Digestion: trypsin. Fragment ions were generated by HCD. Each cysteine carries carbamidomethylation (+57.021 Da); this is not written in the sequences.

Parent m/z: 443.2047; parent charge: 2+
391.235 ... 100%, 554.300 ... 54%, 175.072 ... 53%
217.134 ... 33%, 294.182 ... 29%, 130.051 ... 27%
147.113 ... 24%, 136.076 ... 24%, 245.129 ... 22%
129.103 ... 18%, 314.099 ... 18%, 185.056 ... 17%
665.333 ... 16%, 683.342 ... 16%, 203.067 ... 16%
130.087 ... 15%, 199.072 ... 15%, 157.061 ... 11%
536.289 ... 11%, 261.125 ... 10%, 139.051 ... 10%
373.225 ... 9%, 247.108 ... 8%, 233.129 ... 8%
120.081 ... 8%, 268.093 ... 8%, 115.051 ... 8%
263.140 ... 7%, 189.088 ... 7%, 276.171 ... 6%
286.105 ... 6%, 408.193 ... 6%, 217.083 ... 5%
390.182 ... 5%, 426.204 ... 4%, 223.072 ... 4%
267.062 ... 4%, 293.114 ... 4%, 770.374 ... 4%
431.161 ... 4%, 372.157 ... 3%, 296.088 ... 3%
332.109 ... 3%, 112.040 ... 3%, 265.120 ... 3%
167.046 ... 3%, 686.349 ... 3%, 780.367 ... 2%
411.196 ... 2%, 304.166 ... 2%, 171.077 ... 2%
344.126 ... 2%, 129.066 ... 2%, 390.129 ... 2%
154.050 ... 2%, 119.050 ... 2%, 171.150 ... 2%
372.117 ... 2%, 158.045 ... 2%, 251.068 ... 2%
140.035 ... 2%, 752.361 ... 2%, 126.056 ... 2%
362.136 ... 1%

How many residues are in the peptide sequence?
It contains 7 residues.

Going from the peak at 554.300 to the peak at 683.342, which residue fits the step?
Gap: 129.042 | Match: glutamate (E) | Residue mass: 129.043

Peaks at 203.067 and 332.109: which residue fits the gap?
A residue mass of 129.043, that of glutamate (E), matches the observed gap of 129.042.

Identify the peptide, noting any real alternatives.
{"DSEYPFK": 0.99}

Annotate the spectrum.
147.11 y1; 294.18 y2; 391.24 y3; 554.30 y4; 683.34 y5; 770.37 y6; 203.07 b2; 332.11 b3; 129.10 y1-H2O; 130.09 y1-NH3; 276.17 y2-H2O; 373.23 y3-H2O; 536.29 y4-H2O; 665.33 y5-H2O; 752.36 y6-H2O; 185.06 b2-H2O; 314.10 b3-H2O; 175.07 a2; 189.09 internal-SE-CO; 199.07 internal-SE-H2O; 217.08 internal-SE; 217.13 internal-PF-CO; 233.13 internal-YP-CO; 245.13 internal-PF; 261.13 internal-YP; 265.12 internal-EY-CO; 293.11 internal-EY; 408.19 internal-YPF; 120.08 Imm-F; 136.08 Imm-Y

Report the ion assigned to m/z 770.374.
m/z 770.374 is labelled y6, which refers to the last 6 residues (SEYPFK), charge 1+.

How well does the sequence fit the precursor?
That is an error of +3.7 ppm, since the calculated m/z is 443.2031.

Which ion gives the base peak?
mz=391.235; ion=y3; description=the last 3 residues (PFK), charge 1+

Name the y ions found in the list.
y1, y2, y3, y4, y5 and y6.